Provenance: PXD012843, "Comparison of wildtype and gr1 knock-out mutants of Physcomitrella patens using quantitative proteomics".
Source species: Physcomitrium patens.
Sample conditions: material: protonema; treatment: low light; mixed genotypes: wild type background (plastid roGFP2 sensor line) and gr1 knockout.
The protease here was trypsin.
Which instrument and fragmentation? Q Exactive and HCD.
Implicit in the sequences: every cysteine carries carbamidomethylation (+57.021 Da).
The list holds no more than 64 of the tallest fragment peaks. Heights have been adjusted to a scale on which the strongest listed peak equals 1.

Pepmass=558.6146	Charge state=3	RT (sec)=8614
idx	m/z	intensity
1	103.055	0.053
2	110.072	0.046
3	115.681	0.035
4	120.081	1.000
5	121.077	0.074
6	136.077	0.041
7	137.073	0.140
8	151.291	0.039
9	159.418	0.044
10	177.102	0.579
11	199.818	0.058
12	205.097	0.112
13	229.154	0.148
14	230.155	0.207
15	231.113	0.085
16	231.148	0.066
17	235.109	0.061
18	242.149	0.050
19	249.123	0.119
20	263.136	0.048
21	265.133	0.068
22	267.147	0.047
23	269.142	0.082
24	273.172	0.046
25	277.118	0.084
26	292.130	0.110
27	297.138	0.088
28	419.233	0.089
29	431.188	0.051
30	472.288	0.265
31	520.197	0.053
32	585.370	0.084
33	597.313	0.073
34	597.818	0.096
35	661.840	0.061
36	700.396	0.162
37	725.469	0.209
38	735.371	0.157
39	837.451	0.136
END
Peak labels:
472.288,y4
585.370,y5 +I
700.396,y6 +D
837.451,y7 +H
419.233,y7(2+)
597.313,y10(2+) +ENL
661.840,y11(2+) +E
735.371,y12(2+) +F
205.097,b2 +GF
177.102,a2
249.123,int FE-28
277.118,int FE
110.072,immonium H
120.081,immonium F
597.818,y10(2+) isotope
Call: GFFEENLHDIPLSR, near certain, 99%
PTMs: none
Mass error: +0.6 ppm
Cleavages seen: 7 of 13
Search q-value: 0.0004
Precursor neutral mass: 1672.822 Da